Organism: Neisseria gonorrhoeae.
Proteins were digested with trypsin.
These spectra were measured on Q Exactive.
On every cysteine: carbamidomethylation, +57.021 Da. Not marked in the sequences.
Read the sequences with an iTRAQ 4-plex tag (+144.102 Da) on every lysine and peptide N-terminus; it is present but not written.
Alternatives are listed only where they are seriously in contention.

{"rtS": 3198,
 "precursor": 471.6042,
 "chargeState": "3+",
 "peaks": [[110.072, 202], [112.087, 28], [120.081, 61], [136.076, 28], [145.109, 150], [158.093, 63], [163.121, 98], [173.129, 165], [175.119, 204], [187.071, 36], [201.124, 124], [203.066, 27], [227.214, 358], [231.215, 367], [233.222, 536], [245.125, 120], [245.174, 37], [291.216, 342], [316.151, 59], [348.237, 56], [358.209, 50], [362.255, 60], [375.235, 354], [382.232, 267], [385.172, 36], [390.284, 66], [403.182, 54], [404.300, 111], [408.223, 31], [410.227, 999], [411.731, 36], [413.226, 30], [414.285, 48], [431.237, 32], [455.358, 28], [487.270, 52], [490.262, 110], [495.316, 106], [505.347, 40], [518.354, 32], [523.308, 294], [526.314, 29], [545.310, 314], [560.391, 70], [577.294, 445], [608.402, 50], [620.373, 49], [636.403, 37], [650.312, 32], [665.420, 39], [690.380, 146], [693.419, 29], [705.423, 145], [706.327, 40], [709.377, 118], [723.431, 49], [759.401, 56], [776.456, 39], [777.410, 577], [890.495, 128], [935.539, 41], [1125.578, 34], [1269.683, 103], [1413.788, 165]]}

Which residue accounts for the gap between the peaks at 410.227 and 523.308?
Between the peaks lies a gap of 113.081, matching leucine or isoleucine (L/I), for which the residue mass is 113.084.

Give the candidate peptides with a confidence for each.
QHIISISDLSR
Certainty: 0.99

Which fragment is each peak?
imm. H 110.07
imm. R-NH3 112.09
whole tag 145.11
y1-NH3 158.09
internal IS-CO 173.13
y1 175.12
internal IS 201.12
internal SD 203.07
y2-NH3 245.13
a1 245.17
internal ISD 316.15
y3-NH3 358.21
y3 375.24
a2 382.23
internal SISD 403.18
b2 410.23
y4 490.26
a3 495.32
b3 523.31
y5 577.29
y6 690.38
b5-H2O 705.42
b5 723.43
y7-H2O 759.40
y7 777.41
y8 890.50